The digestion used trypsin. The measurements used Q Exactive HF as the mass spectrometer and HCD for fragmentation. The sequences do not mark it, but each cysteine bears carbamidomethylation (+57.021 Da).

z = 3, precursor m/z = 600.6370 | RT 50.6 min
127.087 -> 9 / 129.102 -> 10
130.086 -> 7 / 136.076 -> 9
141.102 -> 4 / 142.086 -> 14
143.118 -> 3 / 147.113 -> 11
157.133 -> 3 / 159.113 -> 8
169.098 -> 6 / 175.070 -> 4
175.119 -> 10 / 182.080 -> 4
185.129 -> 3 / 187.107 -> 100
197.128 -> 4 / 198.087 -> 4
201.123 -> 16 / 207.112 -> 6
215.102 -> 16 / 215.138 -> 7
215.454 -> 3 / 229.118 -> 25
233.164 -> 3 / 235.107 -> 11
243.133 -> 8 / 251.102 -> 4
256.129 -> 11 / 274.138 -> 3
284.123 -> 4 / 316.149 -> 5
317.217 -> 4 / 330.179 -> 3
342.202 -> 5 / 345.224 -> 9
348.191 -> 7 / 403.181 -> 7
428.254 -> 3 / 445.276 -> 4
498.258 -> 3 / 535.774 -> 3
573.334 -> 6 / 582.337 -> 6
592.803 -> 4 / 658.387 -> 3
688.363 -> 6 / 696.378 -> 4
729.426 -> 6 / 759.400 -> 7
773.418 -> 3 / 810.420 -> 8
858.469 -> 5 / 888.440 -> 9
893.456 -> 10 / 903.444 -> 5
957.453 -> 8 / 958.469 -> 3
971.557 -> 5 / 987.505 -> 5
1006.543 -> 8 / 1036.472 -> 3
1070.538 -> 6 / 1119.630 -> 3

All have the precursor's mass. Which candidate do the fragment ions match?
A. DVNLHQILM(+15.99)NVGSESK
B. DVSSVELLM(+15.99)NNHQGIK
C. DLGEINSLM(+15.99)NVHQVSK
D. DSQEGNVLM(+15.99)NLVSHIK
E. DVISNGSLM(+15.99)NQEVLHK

Answer: B, DVSSVELLM(+15.99)NNHQGIK. b and y ions matched in the spectrum: 2 for A, 11 for B, 3 for C, 1 for D and 2 for E.

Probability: 99%
Assigned peaks: y1 (147.113), y3 (317.217), y3 2+ (159.113), y4 (445.276), y5 (582.337), y6 (696.378), y7 (810.420), y8 (957.453), y9 (1070.538), y9 2+ (535.774), b2 (215.102), y1-H2O (129.102), y1-NH3 (130.086), y4-NH3 (428.254), y8-CH4SO (893.456), y9-CH4SO (1006.543), y10-CH4SO (1119.630), b3-H2O (284.123), a2 (187.107), a3 (274.138), int(SVE) (316.149), int(VEL) (342.202), int(SSVE) (403.181)